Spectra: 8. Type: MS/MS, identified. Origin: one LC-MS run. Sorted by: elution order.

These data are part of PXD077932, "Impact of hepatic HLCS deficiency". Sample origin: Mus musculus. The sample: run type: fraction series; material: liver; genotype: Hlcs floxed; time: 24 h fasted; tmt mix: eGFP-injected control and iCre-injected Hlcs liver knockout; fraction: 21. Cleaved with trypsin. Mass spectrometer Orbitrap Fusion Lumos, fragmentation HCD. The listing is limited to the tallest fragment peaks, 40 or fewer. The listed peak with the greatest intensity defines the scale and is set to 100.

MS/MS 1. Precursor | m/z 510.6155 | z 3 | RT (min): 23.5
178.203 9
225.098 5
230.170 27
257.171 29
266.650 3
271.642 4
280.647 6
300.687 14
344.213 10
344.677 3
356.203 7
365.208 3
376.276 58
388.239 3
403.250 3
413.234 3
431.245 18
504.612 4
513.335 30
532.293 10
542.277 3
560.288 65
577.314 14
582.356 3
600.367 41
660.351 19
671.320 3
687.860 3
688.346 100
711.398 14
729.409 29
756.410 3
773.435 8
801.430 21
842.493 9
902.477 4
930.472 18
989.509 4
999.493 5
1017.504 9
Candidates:
1. [TMT6plex]-NSEQIESHK[TMT6plex] - 99%
What each peak is: 688.346 -> b4; 560.288 -> b3; 376.276 -> y1; 600.367 -> y3; 513.335 -> y2; 729.409 -> y4; 257.171 -> y2(2+); 230.170 -> cleaved tag; 801.430 -> b5; 660.351 -> a4; 431.245 -> b2; 930.472 -> b6; 711.398 -> y4-H2O; 300.687 -> y3(2+); 532.293 -> a3; 344.213 -> b1; 842.493 -> y5; 1017.504 -> b7; 773.435 -> a5; 356.203 -> y4-H2O(2+); 999.493 -> b7-H2O; 225.098 -> int(SH); 504.612 -> prec-H2O(3+); 902.477 -> a6; 989.509 -> a7; 582.356 -> y3-H2O; 365.208 -> y4(2+); 403.250 -> a2; 413.234 -> b2-H2O; 542.277 -> b3-H2O; 671.320 -> b4-NH3

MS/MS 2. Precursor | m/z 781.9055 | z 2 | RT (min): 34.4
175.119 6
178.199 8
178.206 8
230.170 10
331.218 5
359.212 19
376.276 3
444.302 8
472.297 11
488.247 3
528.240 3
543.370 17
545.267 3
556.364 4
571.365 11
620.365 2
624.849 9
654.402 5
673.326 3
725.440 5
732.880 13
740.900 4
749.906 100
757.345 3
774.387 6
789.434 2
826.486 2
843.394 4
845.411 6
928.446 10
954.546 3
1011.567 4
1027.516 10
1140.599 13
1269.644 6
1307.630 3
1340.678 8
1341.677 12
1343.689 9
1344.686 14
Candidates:
1. [TMT6plex]-EIVM[Oxidation]ATQGPSER - 99%
What each peak is: 749.906 -> prec-CH4SO(2+); 359.212 -> b1; 543.370 -> a3; 1140.599 -> y11-CH4SO; 571.365 -> b3; 472.297 -> b2; 230.170 -> cleaved tag; 928.446 -> y9-CH4SO; 1027.516 -> y10-CH4SO; 444.302 -> a2; 175.119 -> y1; 845.411 -> y8; 331.218 -> a1; 654.402 -> b4-CH4SO; 725.440 -> b5-CH4SO; 1011.567 -> b8-CH4SO; 545.267 -> y5; 757.345 -> y7-NH3; 528.240 -> y5-NH3; 488.247 -> y4; 954.546 -> b7-CH4SO; 673.326 -> y6; 826.486 -> b6-CH4SO; 789.434 -> b5

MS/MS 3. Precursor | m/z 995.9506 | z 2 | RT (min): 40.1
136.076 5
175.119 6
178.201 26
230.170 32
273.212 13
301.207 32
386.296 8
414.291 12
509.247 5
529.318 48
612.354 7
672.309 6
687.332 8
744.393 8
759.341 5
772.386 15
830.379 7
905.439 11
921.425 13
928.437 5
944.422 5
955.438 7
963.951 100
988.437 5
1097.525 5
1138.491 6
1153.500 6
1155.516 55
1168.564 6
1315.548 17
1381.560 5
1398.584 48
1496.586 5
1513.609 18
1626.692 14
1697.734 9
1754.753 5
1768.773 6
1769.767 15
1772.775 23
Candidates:
1. [TMT6plex]-AIDM[Oxidation]C[Carbamidomethyl]PNNASYYGNR - 99%
What each peak is: 963.951 -> prec-CH4SO(2+); 1155.516 -> y10; 1398.584 -> y12-CH4SO; 529.318 -> b3; 301.207 -> b1; 230.170 -> cleaved tag; 1513.609 -> y13-CH4SO; 1315.548 -> y11; 772.386 -> b5-CH4SO; 1626.692 -> y14-CH4SO; 273.212 -> a1; 414.291 -> b2; 386.296 -> a2; 612.354 -> b4-CH4SO; 830.379 -> y7; 175.119 -> y1; 672.309 -> y5; 1138.491 -> y10-NH3; 1168.564 -> b9-CH4SO; 944.422 -> y8; 759.341 -> y6; 136.076 -> immonium Y; 509.247 -> y4; 1097.525 -> b8-CH4SO

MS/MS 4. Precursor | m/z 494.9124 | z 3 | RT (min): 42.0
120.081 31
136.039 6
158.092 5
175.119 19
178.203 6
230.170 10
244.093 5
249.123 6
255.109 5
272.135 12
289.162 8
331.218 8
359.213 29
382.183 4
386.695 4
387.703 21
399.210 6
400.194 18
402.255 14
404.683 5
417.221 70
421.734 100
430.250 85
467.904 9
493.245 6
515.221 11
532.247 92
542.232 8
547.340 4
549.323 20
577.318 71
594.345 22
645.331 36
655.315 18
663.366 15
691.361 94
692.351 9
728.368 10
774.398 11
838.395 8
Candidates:
1. [TMT6plex]-EAFNM[Oxidation]IDQNR - 99%
What each peak is: 691.361 -> b4; 532.247 -> y4; 430.250 -> b2; 577.318 -> b3; 417.221 -> y3; 645.331 -> y5; 120.081 -> immonium F; 359.213 -> b1; 549.323 -> a3; 175.119 -> y1; 400.194 -> y3-NH3; 663.366 -> a4; 402.255 -> a2; 272.135 -> y2-NH3; 515.221 -> y4-NH3; 774.398 -> b5-CH4SO; 230.170 -> cleaved tag; 728.368 -> y6-CH4SO; 289.162 -> y2; 331.218 -> a1; 838.395 -> b5; 399.210 -> y3-H2O; 158.092 -> y1-NH3; 244.093 -> int(DQ)

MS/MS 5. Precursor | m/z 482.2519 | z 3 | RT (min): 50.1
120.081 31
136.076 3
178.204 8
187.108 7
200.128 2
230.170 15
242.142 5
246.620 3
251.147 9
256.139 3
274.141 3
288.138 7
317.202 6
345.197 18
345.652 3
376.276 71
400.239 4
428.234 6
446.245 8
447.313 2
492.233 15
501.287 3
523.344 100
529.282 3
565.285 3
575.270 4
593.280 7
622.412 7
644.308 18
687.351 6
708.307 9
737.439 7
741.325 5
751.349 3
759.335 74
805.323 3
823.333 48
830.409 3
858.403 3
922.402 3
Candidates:
1. [TMT6plex]-DM[Oxidation]TDDVFK[TMT6plex] - 99%
What each peak is: 523.344 -> y2; 759.335 -> b5-CH4SO; 376.276 -> y1; 823.333 -> b5; 120.081 -> immonium F; 345.197 -> b1; 644.308 -> b4-CH4SO; 230.170 -> cleaved tag; 492.233 -> b2; 708.307 -> b4; 737.439 -> y4; 593.280 -> b3; 622.412 -> y3; 317.202 -> a1; 428.234 -> b2-CH4SO; 575.270 -> b3-H2O; 805.323 -> b5-H2O; 529.282 -> b3-CH4SO; 565.285 -> a3; 858.403 -> b6-CH4SO; 922.402 -> b6

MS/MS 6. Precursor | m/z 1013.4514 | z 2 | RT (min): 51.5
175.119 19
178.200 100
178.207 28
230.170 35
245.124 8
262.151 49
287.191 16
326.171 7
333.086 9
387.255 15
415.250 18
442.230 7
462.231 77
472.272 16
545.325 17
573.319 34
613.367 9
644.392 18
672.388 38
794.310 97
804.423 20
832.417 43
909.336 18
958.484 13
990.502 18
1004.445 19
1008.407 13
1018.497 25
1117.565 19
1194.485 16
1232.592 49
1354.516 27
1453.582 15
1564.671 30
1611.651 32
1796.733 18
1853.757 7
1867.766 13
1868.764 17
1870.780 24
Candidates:
1. [TMT6plex]-GQGTVC[Carbamidomethyl]WVDC[Carbamidomethyl]GDAESR - 99%
What each peak is: 794.310 -> y7; 462.231 -> y4; 1232.592 -> b9; 262.151 -> y2; 832.417 -> b6; 672.388 -> b5; 230.170 -> cleaved tag; 573.319 -> b4; 1611.651 -> y14; 1564.671 -> b12; 1354.516 -> y11; 1018.497 -> b7; 804.423 -> a6; 1117.565 -> b8; 175.119 -> y1; 1004.445 -> prec-H2O(2+); 644.392 -> a5; 415.250 -> b2; 909.336 -> y8; 990.502 -> a7; 545.325 -> a4; 287.191 -> b1; 1194.485 -> y10; 472.272 -> b3; 1453.582 -> y12; 387.255 -> a2; 1008.407 -> y9; 333.086 -> int(DC[Carbamidomethyl]G); 245.124 -> y2-NH3

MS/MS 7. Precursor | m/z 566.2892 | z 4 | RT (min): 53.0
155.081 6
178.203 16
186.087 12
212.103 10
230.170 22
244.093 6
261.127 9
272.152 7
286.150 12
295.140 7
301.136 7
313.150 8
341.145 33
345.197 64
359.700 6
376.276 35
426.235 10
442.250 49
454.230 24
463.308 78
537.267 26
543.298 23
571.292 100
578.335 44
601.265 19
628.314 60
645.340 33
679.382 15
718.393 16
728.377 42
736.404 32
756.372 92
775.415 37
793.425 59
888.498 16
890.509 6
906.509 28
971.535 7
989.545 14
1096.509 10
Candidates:
1. [TMT6plex]-DPEGQPGGELM[Oxidation]LGGTDSK[TMT6plex] - 99%
What each peak is: 571.292 -> b3; 756.372 -> b5; 463.308 -> y2; 345.197 -> b1; 628.314 -> b4; 793.425 -> y6; 442.250 -> b2; 578.335 -> y3; 728.377 -> a5; 775.415 -> y6-H2O; 376.276 -> y1; 341.145 -> int(PGGE); 736.404 -> y5; 906.509 -> y7; 454.230 -> int(PGGEL); 543.298 -> a3; 230.170 -> cleaved tag; 601.265 -> int(PGGELM[Oxidation]); 718.393 -> y5-H2O; 888.498 -> y7-H2O; 679.382 -> y4; 989.545 -> y8-CH4SO; 186.087 -> int(GQ); 212.103 -> int(PGG); 1096.509 -> b9; 261.127 -> int(LM[Oxidation]); 359.700 -> y5-H2O(2+); 244.093 -> int(GGE); 155.081 -> int(PG)

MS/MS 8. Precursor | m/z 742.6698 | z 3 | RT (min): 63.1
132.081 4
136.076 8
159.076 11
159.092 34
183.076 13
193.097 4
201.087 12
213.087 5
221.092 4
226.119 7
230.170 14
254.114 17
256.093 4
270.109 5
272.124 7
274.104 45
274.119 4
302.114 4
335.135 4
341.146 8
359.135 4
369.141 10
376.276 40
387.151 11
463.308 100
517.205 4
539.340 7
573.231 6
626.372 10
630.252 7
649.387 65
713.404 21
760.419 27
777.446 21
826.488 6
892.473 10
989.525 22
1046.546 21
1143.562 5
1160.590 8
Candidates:
1. [Acetyl]-ASADWGYGSENGPDQWSK[TMT6plex] - 99%
What each peak is: 463.308 -> y2; 649.387 -> y3; 274.104 -> int(SAD); 376.276 -> y1; 159.092 -> immonium W; 760.419 -> y4-NH3; 989.525 -> y6; 1046.546 -> y7; 777.446 -> y4; 254.114 -> b3-H2O; 230.170 -> cleaved tag; 183.076 -> b2-H2O; 201.087 -> b2; 387.151 -> b4; 159.076 -> int(SA); 369.141 -> b4-H2O; 892.473 -> y5; 136.076 -> immonium Y; 1160.590 -> y8; 341.146 -> int(PDQ); 630.252 -> b6; 272.124 -> b3; 573.231 -> b5; 213.087 -> int(PD); 270.109 -> int(GPD); 1143.562 -> y8-NH3; 302.114 -> int(DW); 359.135 -> int(DWG); 193.097 -> int(GY-CO); 221.092 -> int(GY); 274.119 -> int(WS); 256.093 -> int(SAD-H2O); 517.205 -> int(DQWS)